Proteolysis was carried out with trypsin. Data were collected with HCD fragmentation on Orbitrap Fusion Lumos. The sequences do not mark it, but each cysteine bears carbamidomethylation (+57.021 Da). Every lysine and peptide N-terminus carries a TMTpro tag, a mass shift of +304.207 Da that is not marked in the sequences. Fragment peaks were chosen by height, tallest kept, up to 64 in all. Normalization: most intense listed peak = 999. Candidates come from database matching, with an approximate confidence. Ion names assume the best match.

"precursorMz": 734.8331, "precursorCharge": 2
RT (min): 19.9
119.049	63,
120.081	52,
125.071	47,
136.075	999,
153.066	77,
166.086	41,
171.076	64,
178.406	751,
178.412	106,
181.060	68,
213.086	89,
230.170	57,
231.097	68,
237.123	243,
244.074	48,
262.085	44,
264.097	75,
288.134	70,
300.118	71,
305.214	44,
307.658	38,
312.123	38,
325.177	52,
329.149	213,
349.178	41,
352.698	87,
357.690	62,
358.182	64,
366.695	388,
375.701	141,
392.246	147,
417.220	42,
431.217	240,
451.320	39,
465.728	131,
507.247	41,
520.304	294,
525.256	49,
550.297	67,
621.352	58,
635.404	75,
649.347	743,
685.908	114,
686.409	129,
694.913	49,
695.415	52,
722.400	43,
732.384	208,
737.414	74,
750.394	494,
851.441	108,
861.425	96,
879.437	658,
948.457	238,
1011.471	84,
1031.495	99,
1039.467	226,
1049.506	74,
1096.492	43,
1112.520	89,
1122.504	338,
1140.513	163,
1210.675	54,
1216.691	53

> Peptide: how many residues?
Residues: 9.

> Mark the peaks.
imm. F at 120.081; imm. Y at 136.075; y1 at 166.086; internal ET-H2O at 213.086; internal ET at 231.097; internal CT-H2O at 244.074; internal CT at 262.085; cleaved tag at 305.214; y2 at 329.149; b1 at 392.246; b2 at 520.304; a3 at 621.352; b3 at 649.347; a4 at 722.400; b4-H2O at 732.384; b4 at 750.394; a5 at 851.441; b5-H2O at 861.425; b5 at 879.437; a6 at 1011.471; b6 at 1039.467; a7 at 1112.520; b7-H2O at 1122.504; b7 at 1140.513

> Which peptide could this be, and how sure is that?
1) SQETECTYF: 99%